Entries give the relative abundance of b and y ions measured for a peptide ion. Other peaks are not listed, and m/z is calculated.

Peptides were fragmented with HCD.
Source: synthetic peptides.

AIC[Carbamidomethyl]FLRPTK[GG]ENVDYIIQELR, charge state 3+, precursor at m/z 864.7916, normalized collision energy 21
175.119 11 y1
185.128 18 b2
288.203 16 y2
345.159 25 b3
417.246 14 y3
545.304 34 y4
605.312 9 b5
658.388 65 y5
665.850 18 b10^2
722.872 24 b11^2
761.413 54 b6
771.472 40 y6
772.406 92 b12^2
829.920 63 b13^2
911.451 44 b14^2
916.481 42 y14^2
934.536 51 y7
959.513 13 b8
967.993 55 b15^2
994.532 45 y15^2
1024.535 25 b16^2
1049.563 100 y8
1051.074 17 y16^2
1088.565 14 b17^2
1124.608 59 y17^2
1148.631 20 y9
1153.086 16 b18^2
1204.623 69 y18^2
1262.674 18 y10

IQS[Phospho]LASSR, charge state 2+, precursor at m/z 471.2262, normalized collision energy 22
175.119 2 y1
242.150 61 b2
262.151 5 y2
349.183 23 y3
409.148 8 b3
414.684 60 y7^2
420.220 39 y4
522.232 1 b4
533.304 19 y5
593.269 4 b5
700.303 100 y6
828.361 10 y7

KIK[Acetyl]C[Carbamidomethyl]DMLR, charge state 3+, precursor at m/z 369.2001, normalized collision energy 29
175.119 57 y1
206.650 10 b3^2
242.186 28 b2
288.203 100 y2
412.292 44 b3
419.243 74 y3
432.707 3 y6^2
534.270 49 y4
572.323 5 b4
687.349 33 b5
694.301 15 y5

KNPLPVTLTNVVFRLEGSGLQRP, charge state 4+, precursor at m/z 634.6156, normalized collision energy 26
116.071 3 y1
243.145 2 b2
275.671 5 b5^2
375.729 9 b7^2
400.230 4 y3
432.271 4 b8^2
453.282 15 b4
482.795 14 b9^2
539.816 2 b10^2
550.335 4 b5
556.812 5 y10^2
558.309 4 y15^3
570.336 3 y5
589.351 8 b11^2
630.346 65 y11^2
649.403 16 b6
679.881 100 y12^2
695.060 4 y19^3
714.389 8 y7
729.415 35 y13^2
750.451 20 b7
786.436 69 y14^2
807.464 3 b22^3
836.960 47 y15^2
843.432 2 y8
863.535 10 b8
893.502 10 y16^2
944.026 9 y17^2
964.583 3 b9
1078.625 6 b10

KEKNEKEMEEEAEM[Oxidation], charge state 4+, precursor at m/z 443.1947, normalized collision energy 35
166.053 100 y1
258.145 8 b2
295.096 4 y2
339.839 2 b8^3
366.133 2 y3
379.214 3 b6^2
382.854 3 b9^3
386.240 5 b3
425.868 5 b10^3
443.735 45 b7^2
468.882 6 b11^3
492.561 2 b12^3
509.255 12 b8^2
573.777 22 b9^2
638.298 30 b10^2
702.819 37 b11^2
738.338 17 b12^2
757.420 2 b6
886.463 2 b7
1017.503 1 b8

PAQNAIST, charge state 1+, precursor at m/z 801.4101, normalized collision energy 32
169.097 9 b2
297.156 63 b3
411.199 34 b4
482.236 100 b5
595.320 26 b6
633.320 2 y6
682.352 7 b7

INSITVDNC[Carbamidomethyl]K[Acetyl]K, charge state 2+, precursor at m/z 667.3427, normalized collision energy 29
147.113 6 y1
228.134 33 b2
315.166 32 b3
317.218 6 y2
428.250 1 b4
477.249 8 y3
510.263 1 y8^2
529.298 2 b5
591.292 19 y4
706.319 34 y5
805.387 28 y6
906.435 100 y7
1019.519 20 y8
1106.551 46 y9
1220.594 11 y10

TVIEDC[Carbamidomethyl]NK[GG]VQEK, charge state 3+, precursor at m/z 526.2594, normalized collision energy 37
147.113 79 y1
201.123 88 b2
276.155 48 y2
404.214 63 y3
503.282 100 y4
510.251 13 y7^2
567.764 7 y8^2
688.827 6 y10^2
745.420 40 y5
859.463 41 y6
1019.494 24 y7
1134.521 50 y8
1263.563 22 y9

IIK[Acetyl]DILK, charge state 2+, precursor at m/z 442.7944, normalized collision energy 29
147.113 15 y1
227.175 10 b2
260.197 10 y2
373.281 8 y3
386.252 14 y6^2
397.281 2 b3
488.308 10 y4
512.308 18 b4
625.392 5 b5
658.413 100 y5
771.497 59 y6

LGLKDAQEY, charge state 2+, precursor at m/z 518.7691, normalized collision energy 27
171.113 17 b2
182.081 100 y1
284.197 5 b3
311.124 15 y2
363.711 17 b7^2
412.292 4 b4
428.232 21 b8^2
433.716 1 y7^2
439.182 2 y3
527.319 9 b5
598.356 17 b6
625.246 1 y5
726.414 96 b7
753.341 14 y6
855.457 79 b8
866.425 14 y7
923.447 29 y8

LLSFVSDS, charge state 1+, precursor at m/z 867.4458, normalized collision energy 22
221.077 1 y2
227.175 7 b2
308.109 7 y3
314.207 10 b3
407.177 17 y4
461.276 29 b4
554.246 23 y5
560.344 100 b5
641.278 34 y6
647.376 24 b6
754.362 3 y7
762.403 58 b7

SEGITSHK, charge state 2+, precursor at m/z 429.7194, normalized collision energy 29
147.113 7 y1
217.082 44 b2
274.103 22 b3
284.172 15 y2
321.682 6 y6^2
371.204 12 y3
386.203 3 y7^2
472.251 40 y4
585.336 8 y5
642.357 100 y6
771.400 4 y7

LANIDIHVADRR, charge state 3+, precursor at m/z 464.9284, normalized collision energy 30
166.114 2 y2^2
175.119 14 y1
185.128 17 b2
299.171 5 b3
331.220 18 y2
377.209 7 y6^2
433.751 35 y7^2
491.265 23 y8^2
547.807 21 y9^2
604.828 100 y10^2
616.353 3 y5
640.347 80 y11^2
753.411 2 y6